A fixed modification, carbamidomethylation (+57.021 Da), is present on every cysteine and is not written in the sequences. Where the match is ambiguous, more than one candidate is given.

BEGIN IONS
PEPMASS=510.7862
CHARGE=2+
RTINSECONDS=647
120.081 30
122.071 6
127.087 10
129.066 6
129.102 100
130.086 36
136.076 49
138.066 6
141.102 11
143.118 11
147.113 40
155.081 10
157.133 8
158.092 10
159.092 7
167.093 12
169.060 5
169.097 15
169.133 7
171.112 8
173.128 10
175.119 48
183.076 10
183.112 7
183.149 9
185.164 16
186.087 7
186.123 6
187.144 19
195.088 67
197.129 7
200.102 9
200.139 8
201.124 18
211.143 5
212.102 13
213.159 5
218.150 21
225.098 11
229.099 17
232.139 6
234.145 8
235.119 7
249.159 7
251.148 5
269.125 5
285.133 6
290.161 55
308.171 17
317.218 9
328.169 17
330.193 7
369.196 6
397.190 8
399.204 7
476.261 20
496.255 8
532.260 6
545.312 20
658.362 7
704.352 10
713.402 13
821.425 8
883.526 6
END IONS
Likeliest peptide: HGLPAPMVAK
Match probability: 99%
Runners-up: -
Chemical formula: C46H77N13O11S | Calculated monoisotopic mass: 1019.5586 Da | Precursor error: -0.8 ppm | Cleavages seen: 6 of 9 | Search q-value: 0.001 | Neutral mass: 1019.558 Da | Residues the ladder does not order: H1-G2, P4-A5, P6-M7
Assignments:
y1 +K 147.113
y2 +A 218.150
y3 +V 317.218
y5 +PM 545.312
y7 +PA 713.402
b2 +HG 195.088
b3 +L 308.171
b5 +PA 476.261
b7 +PM 704.352
y1-H2O 129.102
y1-NH3 130.086
y2-H2O 200.139
y2-NH3 201.124
b3-H2O 290.161
a2 167.093
int PMV 328.169
int PAPM 397.190
int APMV 399.204
int PAPMV 496.255

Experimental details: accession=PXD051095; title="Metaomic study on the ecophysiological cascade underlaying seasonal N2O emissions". Recorded for this sample: organism: wastewater treatment plant microbial community; extract: total protein, tryptic peptides. The protein sample was treated with trypsin for digestion. Setup: Q Exactive Plus, HCD.